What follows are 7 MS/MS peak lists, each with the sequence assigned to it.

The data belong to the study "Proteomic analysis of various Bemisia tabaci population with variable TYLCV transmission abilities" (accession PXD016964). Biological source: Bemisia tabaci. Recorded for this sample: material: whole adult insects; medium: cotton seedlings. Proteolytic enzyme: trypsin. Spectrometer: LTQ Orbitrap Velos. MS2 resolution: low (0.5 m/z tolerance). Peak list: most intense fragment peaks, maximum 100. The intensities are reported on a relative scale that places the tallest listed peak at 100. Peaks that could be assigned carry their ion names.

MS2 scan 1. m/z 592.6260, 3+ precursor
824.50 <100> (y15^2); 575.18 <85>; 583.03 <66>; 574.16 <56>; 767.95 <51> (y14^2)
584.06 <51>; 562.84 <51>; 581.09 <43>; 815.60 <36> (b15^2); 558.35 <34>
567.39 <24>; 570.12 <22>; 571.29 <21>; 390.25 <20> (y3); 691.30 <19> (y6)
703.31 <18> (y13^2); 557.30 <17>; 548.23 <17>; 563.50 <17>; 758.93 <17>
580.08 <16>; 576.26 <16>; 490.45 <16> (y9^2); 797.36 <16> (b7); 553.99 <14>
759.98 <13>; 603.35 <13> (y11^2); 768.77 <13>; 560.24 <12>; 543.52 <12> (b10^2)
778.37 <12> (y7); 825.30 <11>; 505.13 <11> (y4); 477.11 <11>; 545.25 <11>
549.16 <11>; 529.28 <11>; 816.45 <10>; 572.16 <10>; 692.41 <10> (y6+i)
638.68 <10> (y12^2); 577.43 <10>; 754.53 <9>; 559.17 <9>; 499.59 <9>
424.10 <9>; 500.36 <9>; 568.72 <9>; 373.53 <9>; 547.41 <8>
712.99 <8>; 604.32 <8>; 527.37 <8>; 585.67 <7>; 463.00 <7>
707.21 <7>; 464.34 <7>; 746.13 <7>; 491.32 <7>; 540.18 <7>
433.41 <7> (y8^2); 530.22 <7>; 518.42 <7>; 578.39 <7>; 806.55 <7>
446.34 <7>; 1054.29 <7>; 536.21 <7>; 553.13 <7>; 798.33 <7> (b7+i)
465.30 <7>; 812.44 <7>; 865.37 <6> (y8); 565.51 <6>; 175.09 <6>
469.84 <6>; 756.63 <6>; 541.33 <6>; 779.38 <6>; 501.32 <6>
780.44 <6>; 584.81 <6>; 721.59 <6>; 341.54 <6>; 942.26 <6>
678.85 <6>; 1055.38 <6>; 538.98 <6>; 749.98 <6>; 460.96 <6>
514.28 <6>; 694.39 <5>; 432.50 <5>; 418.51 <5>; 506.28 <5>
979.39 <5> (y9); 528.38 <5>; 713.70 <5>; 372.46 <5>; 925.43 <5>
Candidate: KIEEAPENSSSVDKDK
Confidence: 99%
Monoisotopic mass: 1774.8585 Da
Matched intensity: 26%
Protein match: MBD domain-containing protein (BEMITA_LOCUS11732, A0A9P0F965)
Taxon: Bemisia tabaci
Measured neutral mass: 1774.856 Da

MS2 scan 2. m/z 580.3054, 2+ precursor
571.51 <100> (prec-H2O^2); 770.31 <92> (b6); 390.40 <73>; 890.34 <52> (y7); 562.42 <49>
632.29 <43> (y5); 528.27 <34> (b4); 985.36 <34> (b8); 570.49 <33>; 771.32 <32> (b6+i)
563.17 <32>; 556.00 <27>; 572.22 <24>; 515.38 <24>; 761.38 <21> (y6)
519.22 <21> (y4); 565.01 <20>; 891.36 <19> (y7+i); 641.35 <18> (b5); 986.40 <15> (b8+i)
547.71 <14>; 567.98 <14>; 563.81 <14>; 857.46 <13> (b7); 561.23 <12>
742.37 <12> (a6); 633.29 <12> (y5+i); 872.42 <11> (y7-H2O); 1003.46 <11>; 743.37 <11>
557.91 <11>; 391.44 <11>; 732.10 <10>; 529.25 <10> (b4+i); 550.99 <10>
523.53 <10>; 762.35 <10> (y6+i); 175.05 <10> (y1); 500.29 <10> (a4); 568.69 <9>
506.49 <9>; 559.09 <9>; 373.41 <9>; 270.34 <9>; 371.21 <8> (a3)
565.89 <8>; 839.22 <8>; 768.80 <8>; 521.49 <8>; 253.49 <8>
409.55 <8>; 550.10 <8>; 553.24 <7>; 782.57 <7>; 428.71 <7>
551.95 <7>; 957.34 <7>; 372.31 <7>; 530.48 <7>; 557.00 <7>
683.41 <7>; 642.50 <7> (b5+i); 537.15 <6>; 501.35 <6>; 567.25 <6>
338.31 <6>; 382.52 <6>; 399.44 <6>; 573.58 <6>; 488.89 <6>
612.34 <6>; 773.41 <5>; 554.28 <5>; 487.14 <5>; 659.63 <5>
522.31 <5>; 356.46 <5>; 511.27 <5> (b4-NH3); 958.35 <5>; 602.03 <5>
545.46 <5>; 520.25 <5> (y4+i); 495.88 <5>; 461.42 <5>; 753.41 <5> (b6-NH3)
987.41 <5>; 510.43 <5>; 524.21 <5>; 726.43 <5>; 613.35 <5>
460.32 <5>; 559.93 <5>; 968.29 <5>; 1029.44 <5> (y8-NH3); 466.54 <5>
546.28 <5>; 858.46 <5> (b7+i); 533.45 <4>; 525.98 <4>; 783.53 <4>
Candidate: LREELESQR
Confidence: 99%
Monoisotopic mass: 1158.5993 Da
Matched intensity: 45%
Protein match: EGF-like domain-containing protein (BEMITA_LOCUS10973, A0A9P0AIG1)
Taxon: Bemisia tabaci
Measured neutral mass: 1158.596 Da

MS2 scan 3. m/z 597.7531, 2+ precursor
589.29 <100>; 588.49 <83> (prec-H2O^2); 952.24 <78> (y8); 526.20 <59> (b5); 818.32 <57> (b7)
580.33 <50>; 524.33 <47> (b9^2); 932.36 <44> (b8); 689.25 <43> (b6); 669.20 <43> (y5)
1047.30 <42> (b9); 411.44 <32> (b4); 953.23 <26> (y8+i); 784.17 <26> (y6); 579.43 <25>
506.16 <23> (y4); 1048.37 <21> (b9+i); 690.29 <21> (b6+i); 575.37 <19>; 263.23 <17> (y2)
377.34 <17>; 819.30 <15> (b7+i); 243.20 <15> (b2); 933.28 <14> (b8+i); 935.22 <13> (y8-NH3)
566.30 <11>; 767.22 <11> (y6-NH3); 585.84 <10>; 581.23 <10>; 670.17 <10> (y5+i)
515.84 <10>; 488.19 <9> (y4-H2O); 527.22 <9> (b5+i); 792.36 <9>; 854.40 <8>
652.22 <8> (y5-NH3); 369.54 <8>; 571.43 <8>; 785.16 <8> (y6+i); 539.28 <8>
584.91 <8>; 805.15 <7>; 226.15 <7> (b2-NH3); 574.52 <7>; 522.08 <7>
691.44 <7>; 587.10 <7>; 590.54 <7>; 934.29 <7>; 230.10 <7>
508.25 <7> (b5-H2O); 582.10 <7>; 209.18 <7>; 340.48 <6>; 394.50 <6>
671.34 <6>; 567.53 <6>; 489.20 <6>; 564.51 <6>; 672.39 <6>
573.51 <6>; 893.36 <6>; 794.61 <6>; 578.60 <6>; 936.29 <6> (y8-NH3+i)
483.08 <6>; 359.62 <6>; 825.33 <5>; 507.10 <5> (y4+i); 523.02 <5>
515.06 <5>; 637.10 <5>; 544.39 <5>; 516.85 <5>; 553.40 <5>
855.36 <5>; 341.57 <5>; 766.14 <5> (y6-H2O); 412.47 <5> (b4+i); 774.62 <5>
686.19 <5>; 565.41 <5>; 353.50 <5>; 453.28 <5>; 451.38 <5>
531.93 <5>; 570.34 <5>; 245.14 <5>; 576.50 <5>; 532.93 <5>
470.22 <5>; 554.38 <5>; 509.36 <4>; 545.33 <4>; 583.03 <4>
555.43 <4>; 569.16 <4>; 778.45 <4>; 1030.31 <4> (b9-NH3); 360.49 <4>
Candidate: KNPADYENDE
Confidence: 90%
Monoisotopic mass: 1193.4837 Da
Matched intensity: 58%
Protein match: Cytochrome b-c1 complex subunit 8 (BEMITA_LOCUS290, A0A9N9ZW51)
Taxon: Bemisia tabaci
Measured neutral mass: 1193.492 Da

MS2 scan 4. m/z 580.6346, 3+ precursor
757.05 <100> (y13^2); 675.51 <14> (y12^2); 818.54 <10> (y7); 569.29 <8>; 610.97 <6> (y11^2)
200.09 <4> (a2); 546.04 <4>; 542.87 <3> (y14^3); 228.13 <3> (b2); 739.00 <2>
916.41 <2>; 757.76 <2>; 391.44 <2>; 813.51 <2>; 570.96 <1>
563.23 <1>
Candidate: NLYEGLTMTEAELKK
Confidence: 90%
Monoisotopic mass: 1738.8811 Da
Matched intensity: 86%
Protein match: GrpE protein homolog (BEMITA_LOCUS3021, A0A9P0A0D4)
Taxon: Bemisia tabaci
Measured neutral mass: 1738.882 Da

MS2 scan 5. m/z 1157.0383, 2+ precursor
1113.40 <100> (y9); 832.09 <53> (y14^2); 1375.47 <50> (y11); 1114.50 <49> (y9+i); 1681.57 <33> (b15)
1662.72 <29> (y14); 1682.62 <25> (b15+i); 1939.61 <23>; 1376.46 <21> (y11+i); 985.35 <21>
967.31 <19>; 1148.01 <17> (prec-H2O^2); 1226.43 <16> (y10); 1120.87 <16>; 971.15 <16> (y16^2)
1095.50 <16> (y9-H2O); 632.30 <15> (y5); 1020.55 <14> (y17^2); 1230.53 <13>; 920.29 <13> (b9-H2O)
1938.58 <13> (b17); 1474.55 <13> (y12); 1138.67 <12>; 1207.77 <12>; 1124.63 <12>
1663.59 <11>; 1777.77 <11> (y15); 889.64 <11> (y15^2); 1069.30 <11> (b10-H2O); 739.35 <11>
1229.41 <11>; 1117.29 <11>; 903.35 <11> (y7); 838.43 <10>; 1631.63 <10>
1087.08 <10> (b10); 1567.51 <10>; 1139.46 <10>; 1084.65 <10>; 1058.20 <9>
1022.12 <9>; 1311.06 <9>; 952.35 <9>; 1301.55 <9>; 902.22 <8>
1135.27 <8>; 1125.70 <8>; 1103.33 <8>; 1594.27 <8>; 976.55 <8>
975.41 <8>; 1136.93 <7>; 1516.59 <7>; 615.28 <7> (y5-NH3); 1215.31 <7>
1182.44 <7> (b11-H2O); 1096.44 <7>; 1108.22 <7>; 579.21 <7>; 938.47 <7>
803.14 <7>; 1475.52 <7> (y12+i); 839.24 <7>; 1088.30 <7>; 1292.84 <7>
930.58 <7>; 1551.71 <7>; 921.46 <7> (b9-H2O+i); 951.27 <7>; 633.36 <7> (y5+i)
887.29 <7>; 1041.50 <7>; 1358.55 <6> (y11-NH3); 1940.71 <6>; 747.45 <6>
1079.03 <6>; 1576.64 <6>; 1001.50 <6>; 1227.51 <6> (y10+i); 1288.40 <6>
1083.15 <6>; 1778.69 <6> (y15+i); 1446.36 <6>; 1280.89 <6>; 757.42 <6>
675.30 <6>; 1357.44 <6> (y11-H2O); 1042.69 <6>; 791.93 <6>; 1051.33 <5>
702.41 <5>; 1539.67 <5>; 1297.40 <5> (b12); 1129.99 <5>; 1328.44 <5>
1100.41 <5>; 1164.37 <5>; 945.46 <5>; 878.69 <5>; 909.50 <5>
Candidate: SGEVYDSTVC(+45.99)IPLRDQEVEK
Confidence: 99%
Monoisotopic mass: 2312.0664 Da
Matched intensity: 52%
Protein match: Receptor-type tyrosine-protein phosphatase N2 (BEMITA_LOCUS13485, A0A9P0F9B8)
Taxon: Bemisia tabaci
Measured neutral mass: 2312.062 Da

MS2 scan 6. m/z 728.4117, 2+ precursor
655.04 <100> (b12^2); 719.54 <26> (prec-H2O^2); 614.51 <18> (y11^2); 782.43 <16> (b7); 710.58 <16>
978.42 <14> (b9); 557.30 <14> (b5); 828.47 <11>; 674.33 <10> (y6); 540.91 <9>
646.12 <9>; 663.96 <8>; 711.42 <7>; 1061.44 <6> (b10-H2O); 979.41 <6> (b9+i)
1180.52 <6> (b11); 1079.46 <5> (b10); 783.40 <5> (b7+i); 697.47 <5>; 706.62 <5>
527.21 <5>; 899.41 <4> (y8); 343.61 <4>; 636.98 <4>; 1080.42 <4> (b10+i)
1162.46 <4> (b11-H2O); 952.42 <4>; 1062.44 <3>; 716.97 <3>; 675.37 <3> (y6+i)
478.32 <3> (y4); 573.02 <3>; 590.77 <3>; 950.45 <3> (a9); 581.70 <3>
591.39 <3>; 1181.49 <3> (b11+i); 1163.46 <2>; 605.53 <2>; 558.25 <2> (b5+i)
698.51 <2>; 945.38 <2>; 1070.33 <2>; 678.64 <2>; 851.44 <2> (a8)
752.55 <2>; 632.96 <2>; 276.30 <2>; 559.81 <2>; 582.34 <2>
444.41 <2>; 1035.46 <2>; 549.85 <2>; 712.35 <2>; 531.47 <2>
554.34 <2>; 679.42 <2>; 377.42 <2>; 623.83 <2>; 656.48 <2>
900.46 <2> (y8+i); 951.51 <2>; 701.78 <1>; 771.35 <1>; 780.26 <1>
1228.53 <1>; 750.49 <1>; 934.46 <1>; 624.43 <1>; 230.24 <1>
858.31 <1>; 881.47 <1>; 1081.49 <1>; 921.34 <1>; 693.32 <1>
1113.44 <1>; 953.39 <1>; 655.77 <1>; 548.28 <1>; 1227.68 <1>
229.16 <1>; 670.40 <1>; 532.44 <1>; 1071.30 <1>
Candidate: VEATRPKPVTTKE
Confidence: 99%
Monoisotopic mass: 1454.8093 Da
Matched intensity: 60%
Protein match: Nuclear protein 1 (BEMITA_LOCUS1209, A0A9N9ZXX4)
Taxon: Bemisia tabaci
Measured neutral mass: 1454.809 Da

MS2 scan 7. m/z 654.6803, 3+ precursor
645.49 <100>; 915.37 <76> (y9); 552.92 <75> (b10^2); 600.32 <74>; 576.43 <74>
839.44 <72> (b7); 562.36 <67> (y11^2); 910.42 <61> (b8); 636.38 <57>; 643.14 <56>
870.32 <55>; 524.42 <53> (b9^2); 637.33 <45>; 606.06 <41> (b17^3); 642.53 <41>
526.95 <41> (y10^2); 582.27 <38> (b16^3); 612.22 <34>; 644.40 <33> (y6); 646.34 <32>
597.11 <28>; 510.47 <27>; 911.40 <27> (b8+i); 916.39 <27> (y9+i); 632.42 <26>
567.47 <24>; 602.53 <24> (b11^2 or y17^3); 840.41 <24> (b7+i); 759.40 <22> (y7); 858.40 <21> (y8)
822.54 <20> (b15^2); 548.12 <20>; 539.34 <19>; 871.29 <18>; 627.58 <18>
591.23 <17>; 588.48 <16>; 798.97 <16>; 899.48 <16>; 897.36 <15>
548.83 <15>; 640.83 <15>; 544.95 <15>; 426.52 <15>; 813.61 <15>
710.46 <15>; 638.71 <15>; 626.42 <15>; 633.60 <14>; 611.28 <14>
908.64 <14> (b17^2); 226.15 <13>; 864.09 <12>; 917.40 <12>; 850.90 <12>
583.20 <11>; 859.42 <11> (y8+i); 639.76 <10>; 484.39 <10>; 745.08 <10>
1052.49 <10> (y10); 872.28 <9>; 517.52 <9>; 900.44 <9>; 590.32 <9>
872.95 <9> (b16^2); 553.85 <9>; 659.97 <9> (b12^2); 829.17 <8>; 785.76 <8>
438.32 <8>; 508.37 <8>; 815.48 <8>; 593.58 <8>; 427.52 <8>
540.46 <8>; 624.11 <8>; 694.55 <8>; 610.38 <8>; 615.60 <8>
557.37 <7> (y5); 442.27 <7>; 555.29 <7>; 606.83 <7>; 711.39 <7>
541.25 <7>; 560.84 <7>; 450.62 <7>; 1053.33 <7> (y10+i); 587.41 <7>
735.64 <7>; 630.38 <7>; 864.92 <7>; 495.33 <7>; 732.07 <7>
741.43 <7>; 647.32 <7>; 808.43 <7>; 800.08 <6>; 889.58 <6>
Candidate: RAQQILEAHGVDSTHTAK
Confidence: 90%
Monoisotopic mass: 1961.0079 Da
Matched intensity: 37%
Protein match: Phosphotyrosine protein phosphatase I domain-containing protein (BEMITA_LOCUS12598, A0A9P0F8K4)
Taxon: Bemisia tabaci
Measured neutral mass: 1961.019 Da